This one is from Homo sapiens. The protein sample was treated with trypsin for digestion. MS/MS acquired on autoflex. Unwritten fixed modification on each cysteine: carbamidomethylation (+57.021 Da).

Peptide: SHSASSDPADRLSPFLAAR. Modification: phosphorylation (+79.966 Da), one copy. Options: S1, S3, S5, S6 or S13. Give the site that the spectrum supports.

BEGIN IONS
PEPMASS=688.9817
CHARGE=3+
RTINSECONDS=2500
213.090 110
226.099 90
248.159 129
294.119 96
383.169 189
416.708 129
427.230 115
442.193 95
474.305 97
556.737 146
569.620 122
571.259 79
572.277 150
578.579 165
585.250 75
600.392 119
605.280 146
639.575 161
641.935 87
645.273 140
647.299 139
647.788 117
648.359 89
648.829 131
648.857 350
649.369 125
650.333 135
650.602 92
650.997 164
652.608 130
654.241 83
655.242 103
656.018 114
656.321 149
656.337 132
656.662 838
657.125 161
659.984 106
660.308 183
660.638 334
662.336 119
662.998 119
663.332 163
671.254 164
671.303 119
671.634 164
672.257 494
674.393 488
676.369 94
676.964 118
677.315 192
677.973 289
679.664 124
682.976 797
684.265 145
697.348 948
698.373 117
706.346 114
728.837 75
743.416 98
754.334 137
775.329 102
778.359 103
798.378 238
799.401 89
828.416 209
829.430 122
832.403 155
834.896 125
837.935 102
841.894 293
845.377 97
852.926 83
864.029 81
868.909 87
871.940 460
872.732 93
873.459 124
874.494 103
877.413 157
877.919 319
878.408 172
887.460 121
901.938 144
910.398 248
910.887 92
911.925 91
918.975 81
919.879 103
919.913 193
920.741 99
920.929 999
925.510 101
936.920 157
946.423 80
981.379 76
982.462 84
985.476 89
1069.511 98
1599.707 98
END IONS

Assigned site S13: SHSASSDPADRLS(+79.97)PFLAAR. y11^2+ at 648.829, b7 at 672.257 and y12^2+ at 697.348 can be explained by S13 but not by S6. What is seen for b7 at 672.257, y12^2+ at 697.348 and y14^2+ at 798.378 fits S13 and does not fit S5. Placement on S13 fits b7 at 672.257, y12^2+ at 697.348 and y15^2+ at 841.894; placement on S3 does not.

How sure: near certain
Identified fragments:
mz,ion
920.929,y17^2+
697.348,y12^2+
682.976,parent-18^3+
672.257,b7
674.393,y6
871.940,y17-98^2+
877.919,y16^2+ isotope
841.894,y15^2+
910.398,b17^2+
798.378,y14^2+
828.416,y16-98^2+
383.169,b4
877.413,y16^2+
936.920,b18-18^2+
656.321,parent-98^3+
647.299,b13-98^2+
648.829,y11^2+
743.416,y7-98
294.119,b3-18
911.925,y17-18^2+
648.359,y12-98^2+
654.241,b7-18